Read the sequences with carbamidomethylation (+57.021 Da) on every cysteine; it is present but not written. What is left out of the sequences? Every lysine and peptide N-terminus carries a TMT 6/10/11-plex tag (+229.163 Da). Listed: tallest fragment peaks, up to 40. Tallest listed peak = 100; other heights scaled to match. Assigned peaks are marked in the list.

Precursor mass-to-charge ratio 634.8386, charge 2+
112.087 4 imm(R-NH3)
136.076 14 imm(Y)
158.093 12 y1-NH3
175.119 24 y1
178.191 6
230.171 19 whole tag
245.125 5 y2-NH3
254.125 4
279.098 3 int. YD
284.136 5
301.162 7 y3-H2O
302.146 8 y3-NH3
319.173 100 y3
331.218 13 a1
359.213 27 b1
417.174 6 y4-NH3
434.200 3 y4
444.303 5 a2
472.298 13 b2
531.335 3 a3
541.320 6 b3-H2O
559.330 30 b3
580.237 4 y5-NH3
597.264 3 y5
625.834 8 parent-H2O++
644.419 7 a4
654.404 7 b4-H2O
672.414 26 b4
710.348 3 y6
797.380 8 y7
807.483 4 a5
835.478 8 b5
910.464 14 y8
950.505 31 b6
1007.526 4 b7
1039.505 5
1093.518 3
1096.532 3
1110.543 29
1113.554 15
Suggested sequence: ELSLYDGSR (near certain)
Modifications: only the fixed ones; Error: +1.2 ppm; Bonds covered: 8 of 8; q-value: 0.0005; From protein: von Willebrand factor A domain-containing protein 8 (VWA8, A3KMH1); Protein positions: 535-543; Protein's organism: Homo sapiens; Neutral mass: 1267.663 Da; Residues whose order the peaks leave open: none

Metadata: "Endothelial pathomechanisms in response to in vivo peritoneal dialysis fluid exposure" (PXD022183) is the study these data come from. Species: Homo sapiens. For digestion, trypsin was used. Measured on Q Exactive (HCD).